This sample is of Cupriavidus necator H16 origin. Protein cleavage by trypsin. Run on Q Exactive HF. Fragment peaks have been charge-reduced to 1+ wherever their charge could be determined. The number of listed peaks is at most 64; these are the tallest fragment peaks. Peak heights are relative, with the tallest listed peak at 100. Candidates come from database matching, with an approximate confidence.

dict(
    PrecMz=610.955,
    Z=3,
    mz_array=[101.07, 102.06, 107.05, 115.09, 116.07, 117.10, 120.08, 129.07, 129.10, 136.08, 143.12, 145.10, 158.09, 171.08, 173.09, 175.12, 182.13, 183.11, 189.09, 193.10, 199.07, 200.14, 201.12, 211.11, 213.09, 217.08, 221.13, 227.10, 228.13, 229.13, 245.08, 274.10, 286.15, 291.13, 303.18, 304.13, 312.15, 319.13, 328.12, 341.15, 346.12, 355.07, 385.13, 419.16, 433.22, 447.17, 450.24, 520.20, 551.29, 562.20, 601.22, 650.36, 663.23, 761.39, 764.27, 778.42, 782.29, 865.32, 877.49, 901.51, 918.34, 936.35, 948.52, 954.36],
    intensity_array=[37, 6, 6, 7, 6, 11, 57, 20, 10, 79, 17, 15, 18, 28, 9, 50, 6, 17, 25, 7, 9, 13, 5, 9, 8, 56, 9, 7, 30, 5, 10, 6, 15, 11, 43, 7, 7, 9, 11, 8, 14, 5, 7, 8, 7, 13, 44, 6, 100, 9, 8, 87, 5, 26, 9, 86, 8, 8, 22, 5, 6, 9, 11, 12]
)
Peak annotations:
- y1, 175.12
- y3, 303.18
- y4, 450.24
- y5, 551.29
- y6, 650.36
- y7, 778.42
- y8, 877.49
- y9, 948.52
- b2, 217.08
- b3, 346.12
- b4, 447.17
- b5, 562.20
- b7, 782.29
- b9, 954.36
- y1-NH3, 158.09
- y2-NH3, 229.13
- y3-NH3, 286.15
- y4-NH3, 433.22
- y7-NH3, 761.39
- b2-H2O, 199.07
- b3-H2O, 328.12
- b7-H2O, 764.27
- b8-H2O, 865.32
- b9-H2O, 936.35
- a2, 189.09
- int GA, 129.07
- int TA-CO, 145.10
- int TA, 173.09
- int VT-H2O, 183.11
- int VQ-CO, 200.14
- int VT, 201.12
- int VQ, 228.13
- int DE, 245.08
- int TDG, 274.10
- imm. Q, 101.07
- imm. E, 102.06
- imm. F, 120.08
- imm. Y, 136.08
Likeliest peptide: TDETDGYTAVQVTFGAR [99%]
Bonds covered: 13 of 16
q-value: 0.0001
Observed mass: 1829.843 Da